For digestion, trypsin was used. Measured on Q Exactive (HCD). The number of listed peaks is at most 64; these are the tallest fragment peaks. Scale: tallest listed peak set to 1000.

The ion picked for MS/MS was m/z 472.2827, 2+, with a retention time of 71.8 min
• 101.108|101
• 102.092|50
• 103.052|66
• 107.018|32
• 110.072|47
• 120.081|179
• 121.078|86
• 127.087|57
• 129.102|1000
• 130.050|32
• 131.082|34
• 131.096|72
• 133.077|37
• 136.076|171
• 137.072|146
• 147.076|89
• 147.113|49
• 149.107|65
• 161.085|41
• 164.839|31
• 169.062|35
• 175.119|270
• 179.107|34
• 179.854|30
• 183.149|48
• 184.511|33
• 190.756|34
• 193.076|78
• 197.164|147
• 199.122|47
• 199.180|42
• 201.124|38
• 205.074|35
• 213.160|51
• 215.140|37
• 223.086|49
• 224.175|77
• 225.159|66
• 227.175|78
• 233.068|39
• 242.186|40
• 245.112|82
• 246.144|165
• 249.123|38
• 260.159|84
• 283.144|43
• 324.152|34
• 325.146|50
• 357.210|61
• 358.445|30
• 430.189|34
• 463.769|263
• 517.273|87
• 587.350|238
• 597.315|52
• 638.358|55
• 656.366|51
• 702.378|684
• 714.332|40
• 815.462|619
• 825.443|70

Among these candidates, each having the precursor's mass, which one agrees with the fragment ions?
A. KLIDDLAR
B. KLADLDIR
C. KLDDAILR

Answer: C (KLDDAILR). Matches among the b and y ions: 4 for A, 5 for B and 7 for C.

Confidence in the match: 0.95
What each peak is: 101.108 (a1), 175.119 (y1), 224.175 (b2-H2O), 225.159 (b2-NH3), 242.186 (b2), 357.210 (b3), 463.769 (precursor-NH3++), 587.350 (y5), 656.366 (b6), 702.378 (y6), 815.462 (y7)